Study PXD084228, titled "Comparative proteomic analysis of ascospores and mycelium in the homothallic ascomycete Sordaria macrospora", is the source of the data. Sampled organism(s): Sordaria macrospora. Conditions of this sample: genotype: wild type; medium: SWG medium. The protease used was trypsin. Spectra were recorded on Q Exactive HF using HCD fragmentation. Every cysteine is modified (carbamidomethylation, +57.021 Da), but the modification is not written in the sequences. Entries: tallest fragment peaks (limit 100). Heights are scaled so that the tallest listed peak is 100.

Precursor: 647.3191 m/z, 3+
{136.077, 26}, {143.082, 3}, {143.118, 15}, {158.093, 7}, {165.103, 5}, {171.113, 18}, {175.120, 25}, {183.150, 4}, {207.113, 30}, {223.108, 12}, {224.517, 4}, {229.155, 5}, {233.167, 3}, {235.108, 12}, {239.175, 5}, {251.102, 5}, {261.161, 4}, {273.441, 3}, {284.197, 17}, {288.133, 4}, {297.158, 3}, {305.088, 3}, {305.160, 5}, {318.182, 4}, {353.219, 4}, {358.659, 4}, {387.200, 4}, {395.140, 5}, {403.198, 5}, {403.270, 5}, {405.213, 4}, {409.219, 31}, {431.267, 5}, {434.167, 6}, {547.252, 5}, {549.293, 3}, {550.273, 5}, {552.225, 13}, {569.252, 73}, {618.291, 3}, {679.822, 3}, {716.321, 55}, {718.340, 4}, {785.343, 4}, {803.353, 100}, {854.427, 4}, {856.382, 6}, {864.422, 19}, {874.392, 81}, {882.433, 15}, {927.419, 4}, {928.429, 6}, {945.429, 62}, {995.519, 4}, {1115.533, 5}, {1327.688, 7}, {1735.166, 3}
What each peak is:
  175.120 y1
  409.219 y3
  569.252 y4
  716.321 y5
  803.353 y6
  874.392 y7
  945.429 y8
  1115.533 y10
  171.113 b2
  284.197 b3
  431.267 b4
  882.433 b9
  995.519 b10
  158.093 y1-NH3
  305.160 y2-NH3
  552.225 y4-NH3
  785.343 y6-H2O
  856.382 y7-H2O
  927.419 y8-H2O
  864.422 b9-H2O
  143.118 a2
  403.270 a4
  143.082 int(AA)
  207.113 int(FS-CO)
  223.108 int(SY-CO)
  233.167 int(LF-CO)
  235.108 int(FS)
  251.102 int(SY)
  261.161 int(LF)
  318.182 int(GLF)
  395.140 int(SFC)
  405.213 int(GLFS)
  136.077 immonium Y
Putative peptide: IGLFSYGSGLAASFCSFR, confident
Monoisotopic mass: 1938.9298 Da
Precursor mass error: +2.9 ppm
Share of listed intensity explained: 87%
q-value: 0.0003
From protein: Hydroxymethylglutaryl-CoA synthase (SMACR_06340, A0A8S8ZYV6)
Species: Sordaria macrospora
Precursor neutral mass: 1938.935 Da